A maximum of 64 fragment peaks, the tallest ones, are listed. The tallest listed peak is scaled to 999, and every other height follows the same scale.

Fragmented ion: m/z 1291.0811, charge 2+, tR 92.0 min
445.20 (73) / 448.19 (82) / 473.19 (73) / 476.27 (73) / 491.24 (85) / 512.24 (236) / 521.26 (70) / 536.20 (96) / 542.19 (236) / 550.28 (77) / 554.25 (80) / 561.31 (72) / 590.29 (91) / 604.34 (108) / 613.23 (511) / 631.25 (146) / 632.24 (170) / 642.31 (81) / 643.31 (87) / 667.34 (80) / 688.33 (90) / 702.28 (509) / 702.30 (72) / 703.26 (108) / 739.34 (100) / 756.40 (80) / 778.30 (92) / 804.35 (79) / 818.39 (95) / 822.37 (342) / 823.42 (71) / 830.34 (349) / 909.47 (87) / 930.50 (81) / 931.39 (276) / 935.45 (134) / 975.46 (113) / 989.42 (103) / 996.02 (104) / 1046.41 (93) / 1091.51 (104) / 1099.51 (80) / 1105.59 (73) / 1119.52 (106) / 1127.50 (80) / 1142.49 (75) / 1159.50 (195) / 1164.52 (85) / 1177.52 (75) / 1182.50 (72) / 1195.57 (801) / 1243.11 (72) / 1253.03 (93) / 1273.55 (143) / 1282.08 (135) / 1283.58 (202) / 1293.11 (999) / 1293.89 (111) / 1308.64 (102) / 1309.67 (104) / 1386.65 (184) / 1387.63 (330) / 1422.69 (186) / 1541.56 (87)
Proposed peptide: C[Pyro-carbamidomethyl]ELSSAAQTDINLPYLTM[Oxidation]DASGPK, 20%; or C[Pyro-carbamidomethyl]ELSSAAQTDINLPYLTMDASGP[Oxidation]K, 20%
The peaks do not settle the modification site.
Measured neutral mass: 2580.148 Da
Matched peaks under the best match:
m/z 542.19: b5-H2O+
m/z 613.23: b6-H2O+
m/z 631.25: b6+
m/z 702.28: b7+
m/z 804.35: y8-H2O+
m/z 822.37: y8+
m/z 830.34: b8+
m/z 931.39: b9+
m/z 935.45: y9+
m/z 1046.41: b10+
m/z 1142.49: b11-NH3+
m/z 1159.50: b11+
m/z 1195.57: y11+
m/z 1273.55: b12+
m/z 1282.08: precursor-H2O++
m/z 1308.64: y12+
m/z 1386.65: b13+
m/z 1422.69: y13+

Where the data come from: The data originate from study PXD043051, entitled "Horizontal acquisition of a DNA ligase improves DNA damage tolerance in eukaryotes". Organism(s): Adineta vaga. The sample: material: whole animal soluble protein extract. The peptides come from proteins digested with trypsin. Instrument = timsTOF Pro.